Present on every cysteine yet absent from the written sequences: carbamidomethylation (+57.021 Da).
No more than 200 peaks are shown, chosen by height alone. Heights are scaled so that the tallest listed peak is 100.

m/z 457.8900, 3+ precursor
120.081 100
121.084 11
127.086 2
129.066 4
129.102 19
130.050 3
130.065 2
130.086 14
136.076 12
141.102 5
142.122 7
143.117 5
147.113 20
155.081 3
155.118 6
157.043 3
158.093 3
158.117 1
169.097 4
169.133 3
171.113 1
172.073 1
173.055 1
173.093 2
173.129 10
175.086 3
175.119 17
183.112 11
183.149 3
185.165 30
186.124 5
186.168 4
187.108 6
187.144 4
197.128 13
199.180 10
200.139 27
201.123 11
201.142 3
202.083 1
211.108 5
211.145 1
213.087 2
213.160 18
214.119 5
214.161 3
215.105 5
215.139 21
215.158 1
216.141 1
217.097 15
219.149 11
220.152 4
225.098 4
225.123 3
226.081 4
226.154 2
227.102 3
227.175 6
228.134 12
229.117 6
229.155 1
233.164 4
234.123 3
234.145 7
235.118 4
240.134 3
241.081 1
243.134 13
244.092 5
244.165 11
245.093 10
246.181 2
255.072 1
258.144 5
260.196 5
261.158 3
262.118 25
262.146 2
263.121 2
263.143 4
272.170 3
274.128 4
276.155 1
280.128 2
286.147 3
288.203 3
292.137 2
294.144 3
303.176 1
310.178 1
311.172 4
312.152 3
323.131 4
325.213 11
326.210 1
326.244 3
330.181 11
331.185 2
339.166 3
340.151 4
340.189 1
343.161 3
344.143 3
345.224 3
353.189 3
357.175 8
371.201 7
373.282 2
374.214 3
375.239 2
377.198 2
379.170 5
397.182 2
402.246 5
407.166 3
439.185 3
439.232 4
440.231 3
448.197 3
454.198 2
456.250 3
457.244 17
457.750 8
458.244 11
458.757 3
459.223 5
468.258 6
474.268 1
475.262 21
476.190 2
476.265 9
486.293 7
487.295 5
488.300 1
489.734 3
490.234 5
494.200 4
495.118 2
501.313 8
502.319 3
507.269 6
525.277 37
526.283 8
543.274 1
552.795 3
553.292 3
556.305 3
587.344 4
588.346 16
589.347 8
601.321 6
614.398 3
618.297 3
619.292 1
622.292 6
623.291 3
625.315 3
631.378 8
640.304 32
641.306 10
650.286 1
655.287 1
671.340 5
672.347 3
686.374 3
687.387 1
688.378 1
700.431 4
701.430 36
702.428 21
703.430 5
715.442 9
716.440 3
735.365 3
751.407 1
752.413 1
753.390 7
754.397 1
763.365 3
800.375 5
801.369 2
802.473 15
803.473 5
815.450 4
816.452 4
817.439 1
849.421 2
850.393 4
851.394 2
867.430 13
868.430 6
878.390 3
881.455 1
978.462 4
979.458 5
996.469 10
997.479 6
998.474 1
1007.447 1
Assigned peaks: y1 = 147.11; y2 = 234.15; y3 = 371.20; y4 = 468.26; y5 = 525.28; y5 2+ = 263.14; y6 = 640.30; y7 = 753.39; y7 2+ = 377.20; y8 = 867.43; y9 = 996.47; b2 = 262.12; y1-H2O = 129.10; y1-NH3 = 130.09; y3-H2O = 353.19; y5-H2O = 507.27; y6-H2O = 622.29; y8-H2O = 849.42; y9-H2O = 978.46; y9-NH3 = 979.46; y9-H2O 2+ = 489.73; y9-NH3 2+ = 490.23; b2-NH3 = 245.09; a2 = 234.12; internal NIE-H2O = 339.17; internal NID = 343.16; internal NIE = 357.18; internal GPHS = 379.17; internal DGPH = 407.17; Imm-F = 120.08; Imm-F isotope = 121.08; b2 isotope = 263.12; y5 isotope = 526.28; y6-H2O isotope = 623.29; y6 isotope = 641.31; y7 isotope = 754.40; y8 isotope = 868.43; y9 isotope = 997.48; y9 2nd isotope = 998.47
Potential peptides:
1. FNIENIDGPHSK with an M+1 precursor	90%
Formula: C60H91N17O20 | Matched intensity: 33% | Bonds covered: 10 of 11 | Protein match: NOP protein chaperone 1 (NOPCHAP1, Q8N5I9) | Position in protein: 98-109 | Taxon: Homo sapiens | Measured neutral mass: 1370.648 Da (M+1 peak)

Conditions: Organism(s): Homo sapiens. Conditions of this sample: run type: fraction series; strain: HEK293; material: cells; dose: 250 µg peptide; fraction: 02. Proteolysis: trypsin. Fragmentation by HCD.